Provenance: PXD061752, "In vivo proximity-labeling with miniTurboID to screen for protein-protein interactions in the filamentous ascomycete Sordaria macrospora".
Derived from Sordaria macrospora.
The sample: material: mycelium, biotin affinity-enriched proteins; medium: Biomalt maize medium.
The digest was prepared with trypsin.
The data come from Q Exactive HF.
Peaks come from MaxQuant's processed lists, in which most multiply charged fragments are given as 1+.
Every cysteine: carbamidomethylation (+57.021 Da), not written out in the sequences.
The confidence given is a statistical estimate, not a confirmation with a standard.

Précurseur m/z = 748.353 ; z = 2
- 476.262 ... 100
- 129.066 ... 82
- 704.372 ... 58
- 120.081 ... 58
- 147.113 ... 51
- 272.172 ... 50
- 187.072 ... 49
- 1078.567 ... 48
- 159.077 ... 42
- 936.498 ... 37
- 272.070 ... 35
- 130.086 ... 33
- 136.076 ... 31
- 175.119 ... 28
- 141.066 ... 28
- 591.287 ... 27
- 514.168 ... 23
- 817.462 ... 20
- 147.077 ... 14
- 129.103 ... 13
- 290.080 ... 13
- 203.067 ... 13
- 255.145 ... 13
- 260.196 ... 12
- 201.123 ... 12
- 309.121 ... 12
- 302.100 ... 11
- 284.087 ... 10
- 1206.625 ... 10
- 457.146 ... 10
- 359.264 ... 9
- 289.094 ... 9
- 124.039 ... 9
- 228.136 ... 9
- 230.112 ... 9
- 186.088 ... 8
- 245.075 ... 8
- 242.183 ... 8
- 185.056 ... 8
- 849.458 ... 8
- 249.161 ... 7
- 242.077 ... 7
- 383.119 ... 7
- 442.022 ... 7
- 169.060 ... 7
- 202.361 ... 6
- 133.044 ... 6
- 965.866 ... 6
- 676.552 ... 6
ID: ECQGGFILDGFPR (99%)
Mods: only the fixed ones; Monoisotopic mass: 1494.6925 Da; Matched intensity: 47%; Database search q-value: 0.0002; Protein: Adenylate kinase (ADK1, A0A8S9A1C4); Protein's organism: Sordaria macrospora; Residues whose order the peaks leave open: E1-C2, G4-F6, G10-F11
Fragment matches:
m/z 476.26: y4
m/z 704.37: y6
m/z 120.08: F immonium
m/z 272.17: y2
m/z 1078.57: y10
m/z 272.07: b2-H2O
m/z 175.12: y1
m/z 591.29: y5
m/z 514.17: b5-H2O
m/z 817.46: y7
m/z 290.08: b2
m/z 255.15: y2-NH3
m/z 1206.63: y11
m/z 457.15: b4-H2O
m/z 289.09: int. CQ
m/z 186.09: int. QG
m/z 133.04: C(cam) immonium